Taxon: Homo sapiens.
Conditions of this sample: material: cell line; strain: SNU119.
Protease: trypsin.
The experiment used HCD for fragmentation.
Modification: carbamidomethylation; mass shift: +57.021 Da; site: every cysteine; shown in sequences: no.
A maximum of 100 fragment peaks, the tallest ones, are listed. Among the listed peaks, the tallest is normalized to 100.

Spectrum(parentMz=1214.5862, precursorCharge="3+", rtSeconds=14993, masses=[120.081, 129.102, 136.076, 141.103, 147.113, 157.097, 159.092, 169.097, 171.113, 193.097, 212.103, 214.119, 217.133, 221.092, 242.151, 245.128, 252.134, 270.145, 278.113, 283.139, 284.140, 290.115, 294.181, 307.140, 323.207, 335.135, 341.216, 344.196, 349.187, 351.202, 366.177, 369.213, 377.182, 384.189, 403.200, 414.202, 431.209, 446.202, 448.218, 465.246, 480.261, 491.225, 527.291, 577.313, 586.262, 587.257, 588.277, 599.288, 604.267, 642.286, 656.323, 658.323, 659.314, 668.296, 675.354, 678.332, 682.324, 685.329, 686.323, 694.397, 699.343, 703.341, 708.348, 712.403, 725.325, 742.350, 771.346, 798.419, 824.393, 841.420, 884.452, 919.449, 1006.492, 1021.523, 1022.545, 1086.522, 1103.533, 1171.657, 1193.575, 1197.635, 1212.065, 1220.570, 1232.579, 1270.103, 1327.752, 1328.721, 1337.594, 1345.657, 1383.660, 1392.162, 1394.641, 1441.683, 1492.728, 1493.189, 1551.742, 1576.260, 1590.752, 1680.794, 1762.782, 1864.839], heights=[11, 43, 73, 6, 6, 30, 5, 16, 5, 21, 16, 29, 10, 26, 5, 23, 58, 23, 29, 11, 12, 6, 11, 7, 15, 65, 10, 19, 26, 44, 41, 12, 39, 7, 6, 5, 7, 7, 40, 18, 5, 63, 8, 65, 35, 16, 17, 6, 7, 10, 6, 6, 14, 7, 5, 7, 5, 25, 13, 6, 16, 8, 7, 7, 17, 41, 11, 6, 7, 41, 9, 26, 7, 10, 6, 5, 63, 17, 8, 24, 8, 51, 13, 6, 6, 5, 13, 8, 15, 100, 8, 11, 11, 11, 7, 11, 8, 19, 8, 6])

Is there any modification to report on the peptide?
Yes: carbamylation on the N-terminus.

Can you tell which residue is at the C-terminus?
K, that is, lysine.

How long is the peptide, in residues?
It has 32 residues.

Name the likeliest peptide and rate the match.
[Carbamyl]-IGYNPATVPFVPISGWHGDNMLEPSPNMPWFK [99%]

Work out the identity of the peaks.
{"y(24) 2+": 1392.16, "imm. Y": 136.08, "internal GYN": 335.14, "y(4)": 577.31, "b(4)": 491.23, "internal PAT-H2O": 252.13, "y(21) 2+": 1220.57, "a(1)": 129.10, "b(7)-H2O": 742.35, "b(8)-H2O": 841.42, "b(3)": 377.18, "b(1)": 157.10, "internal YN": 278.11, "b(2)": 214.12, "y(7)": 919.45, "a(3)": 349.19, "internal GY": 221.09, "internal PAT": 270.15, "internal PF": 245.13, "internal GY-CO": 193.10, "internal VPF": 344.20, "b(5)": 588.28, "internal NP": 212.10, "internal PA": 169.10, "y(24)-NH3 2+": 1383.66, "b(6)": 659.31, "y(10)": 1232.58, "internal PW": 284.14, "internal PATV": 369.21, "y(25) 2+": 1441.68, "y(2)": 294.18, "internal NPA": 283.14, "y(28) 2+": 1576.26, "imm. F": 120.08, "b(6)-NH3": 642.29, "internal PF-CO": 217.13, "y(13)": 1590.75, "y(21)-NH3 2+": 1212.07, "y(11)": 1345.66, "y(15)": 1762.78, "internal YNPA": 446.20, "internal PISGWH": 678.33, "y(5)": 708.35, "internal NPAT": 384.19, "y(8)": 1006.49, "internal PWF": 431.21, "internal PA-CO": 141.10, "b(23) 2+": 1270.10, "y(1)": 147.11, "y(3)": 480.26, "imm. W": 159.09, "b(10)-NH3": 1086.52}

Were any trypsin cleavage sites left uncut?
No, none.

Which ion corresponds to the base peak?
The peak at m/z 1392.162 belongs to y(24) 2+, i.e. the last 24 residues (PFVPISGWHGDNMLEPSPNMPWFK), charge 2+.